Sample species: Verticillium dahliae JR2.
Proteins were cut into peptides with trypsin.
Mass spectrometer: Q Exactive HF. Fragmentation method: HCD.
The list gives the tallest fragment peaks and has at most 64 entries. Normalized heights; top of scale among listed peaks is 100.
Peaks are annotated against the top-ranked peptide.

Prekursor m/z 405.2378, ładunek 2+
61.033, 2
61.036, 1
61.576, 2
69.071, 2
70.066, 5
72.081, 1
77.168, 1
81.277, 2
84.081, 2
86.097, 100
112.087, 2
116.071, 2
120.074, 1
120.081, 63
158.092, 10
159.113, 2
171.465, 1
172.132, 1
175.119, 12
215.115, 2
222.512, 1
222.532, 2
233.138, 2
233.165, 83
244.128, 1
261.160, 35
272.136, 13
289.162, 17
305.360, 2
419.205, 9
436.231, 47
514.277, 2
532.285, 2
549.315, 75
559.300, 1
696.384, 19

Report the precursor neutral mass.
The expression (m/z − 1.00728) × 2 evaluates to 808.461 Da.

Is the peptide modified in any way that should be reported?
No reportable modification.

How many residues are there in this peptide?
The peptide has 7 residues.

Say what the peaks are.
86.097 = imm(L/I); 233.165 = a2; 549.315 = y5; 120.081 = imm(F); 436.231 = y4; 261.160 = b2; 696.384 = y6; 289.162 = y3; 272.136 = y3-NH3; 175.119 = y1; 158.092 = y1-NH3; 419.205 = y4-NH3; 532.285 = y5-NH3; 215.115 = y2-NH3; 112.087 = imm(R-NH3)

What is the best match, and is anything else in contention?
IFLFGGR, 0.99

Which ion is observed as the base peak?
The ion at m/z 86.097 is imm(L/I), corresponding to the immonium ion of leucine or isoleucine.

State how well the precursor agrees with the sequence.
The deviation from the calculated m/z of 405.2371 is +1.8 ppm.

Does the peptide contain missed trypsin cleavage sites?
None were missed.